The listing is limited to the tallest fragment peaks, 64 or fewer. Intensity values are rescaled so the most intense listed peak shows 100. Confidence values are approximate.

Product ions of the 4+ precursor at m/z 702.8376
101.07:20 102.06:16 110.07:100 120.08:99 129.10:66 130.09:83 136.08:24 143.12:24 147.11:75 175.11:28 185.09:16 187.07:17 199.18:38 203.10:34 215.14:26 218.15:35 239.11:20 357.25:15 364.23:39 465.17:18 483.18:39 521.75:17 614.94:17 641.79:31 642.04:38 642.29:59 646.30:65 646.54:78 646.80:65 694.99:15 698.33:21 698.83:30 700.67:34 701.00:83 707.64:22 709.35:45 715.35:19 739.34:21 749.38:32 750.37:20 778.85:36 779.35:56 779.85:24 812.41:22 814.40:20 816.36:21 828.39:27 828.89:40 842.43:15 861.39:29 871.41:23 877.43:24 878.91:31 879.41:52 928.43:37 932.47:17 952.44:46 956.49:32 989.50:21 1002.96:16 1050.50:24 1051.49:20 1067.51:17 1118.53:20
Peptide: LIHTEDPFNDEHQERQEVEMLAK, probable
Modifications: none | Chemical formula: C120H186N34O42S | Monoisotopic mass: 2807.3185 Da | Error: +1.0 ppm | Matched intensity: 54% | Cleavages seen: 8 of 22 | Precursor neutral mass: 2807.321 Da | Residues the ladder does not order: T4-D6, P7-F8, D10-E11, H12-L21
Peak identities: 101.07: Q immonium; 102.06: E immonium; 110.07: H immonium; 120.08: F immonium; 129.10: y1-H2O; 130.09: y1-NH3; 147.11: y1; 199.18: a2; 218.15: y2; 364.23: b3; 483.18: int. HTED; 646.30: y21++++; 646.54: y21++++ isotope; 646.80: y21++++ 2nd isotope; 698.33: precursor-H2O++++; 700.67: y17+++; 701.00: y17+++ isotope; 709.35: b6; 749.38: y12++; 779.85: b13-H2O++; 861.39: y21+++; 871.41: y14++; 928.43: y15++; 1050.50: y17++; 1067.51: b9

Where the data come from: Sample source (organism): Homo sapiens. Conditions of this sample: method: Q Exactive, LC-MS/MS. Cleavage enzyme: trypsin. Fragmentation by HCD.